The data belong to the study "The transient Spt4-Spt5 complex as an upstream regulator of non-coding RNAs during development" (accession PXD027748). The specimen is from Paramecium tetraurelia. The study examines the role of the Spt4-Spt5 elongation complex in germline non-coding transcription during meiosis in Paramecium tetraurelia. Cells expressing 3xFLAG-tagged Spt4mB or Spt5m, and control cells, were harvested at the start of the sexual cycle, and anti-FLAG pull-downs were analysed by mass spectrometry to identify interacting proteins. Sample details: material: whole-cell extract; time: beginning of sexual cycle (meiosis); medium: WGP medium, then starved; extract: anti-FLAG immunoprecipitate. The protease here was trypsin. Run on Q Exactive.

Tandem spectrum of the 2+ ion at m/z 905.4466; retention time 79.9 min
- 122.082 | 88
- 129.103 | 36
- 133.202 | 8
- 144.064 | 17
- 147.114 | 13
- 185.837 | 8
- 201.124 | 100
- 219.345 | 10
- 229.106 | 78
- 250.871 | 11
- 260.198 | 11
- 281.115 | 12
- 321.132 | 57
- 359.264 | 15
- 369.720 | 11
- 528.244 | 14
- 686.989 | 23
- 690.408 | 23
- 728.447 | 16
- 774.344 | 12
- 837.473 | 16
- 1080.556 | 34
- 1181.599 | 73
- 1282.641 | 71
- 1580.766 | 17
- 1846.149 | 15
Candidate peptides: {"DIGGNATTDQFTTEVIK": "firm"}
Modifications: none
Formula: C77H124N20O30
Error: -0.3 ppm
Matched intensity: 51%
Source protein: Isopropylmalate dehydrogenase-like domain-containing protein (GSPATT00013309001, A0D476)
Position in protein: 335-351
Measured neutral mass: 1808.879 Da
Order not fixed by the main ion series: D1-A6, D9-Q10, T12-E14
Explained peaks: 129.103 is y1-18; 147.114 is y1; 201.124 is a2; 260.198 is y2; 359.264 is y3; 528.244 is b6; 690.408 is y6; 837.473 is y7; 1080.556 is y9; 1181.599 is y10; 1282.641 is y11